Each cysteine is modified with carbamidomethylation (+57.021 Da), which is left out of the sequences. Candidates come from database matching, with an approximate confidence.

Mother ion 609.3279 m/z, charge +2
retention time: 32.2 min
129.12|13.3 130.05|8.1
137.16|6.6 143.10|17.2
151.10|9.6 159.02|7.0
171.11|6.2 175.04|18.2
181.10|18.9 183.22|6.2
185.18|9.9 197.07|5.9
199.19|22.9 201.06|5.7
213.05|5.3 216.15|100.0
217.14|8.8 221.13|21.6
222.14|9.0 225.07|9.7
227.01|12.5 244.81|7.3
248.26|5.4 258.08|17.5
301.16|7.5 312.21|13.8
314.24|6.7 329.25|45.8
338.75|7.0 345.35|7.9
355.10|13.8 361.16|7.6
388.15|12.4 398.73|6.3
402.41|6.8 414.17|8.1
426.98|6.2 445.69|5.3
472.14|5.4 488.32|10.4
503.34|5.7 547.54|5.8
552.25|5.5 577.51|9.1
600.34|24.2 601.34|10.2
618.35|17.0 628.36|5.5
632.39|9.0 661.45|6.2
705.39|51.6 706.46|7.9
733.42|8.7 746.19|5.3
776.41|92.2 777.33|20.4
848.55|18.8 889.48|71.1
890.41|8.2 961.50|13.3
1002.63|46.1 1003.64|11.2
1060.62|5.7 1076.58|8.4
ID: SQILASTEGGVR - 0.99
Molecular formula: C50H88N16O19
Error: +0.1 ppm
Share of listed intensity explained: 56%
Residues whose order the peaks leave open: S1-Q2, T7-E8, G9-V11
Fragment matches:
175.04 → y1
199.19 → b2-NH3
216.15 → b2
301.16 → a3
312.21 → b3-NH3
314.24 → y3-NH3
329.25 → b3
388.15 → y4
618.35 → y6
705.39 → y7
706.46 → y7 M+1
776.41 → y8
777.33 → y8 M+1
889.48 → y9
890.41 → y9 M+1
1002.63 → y10
1003.64 → y10 M+1

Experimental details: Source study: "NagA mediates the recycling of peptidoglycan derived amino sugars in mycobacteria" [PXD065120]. The sample is from Mycolicibacterium smegmatis. Sample conditions: material: whole cells; medium: Middlebrook 7H9; time: mid-exponential phase (OD600 0.8); genotype: wild type. The peptides result from digestion with trypsin. Acquired on Orbitrap Fusion. Fragment tolerance: 0.5 m/z.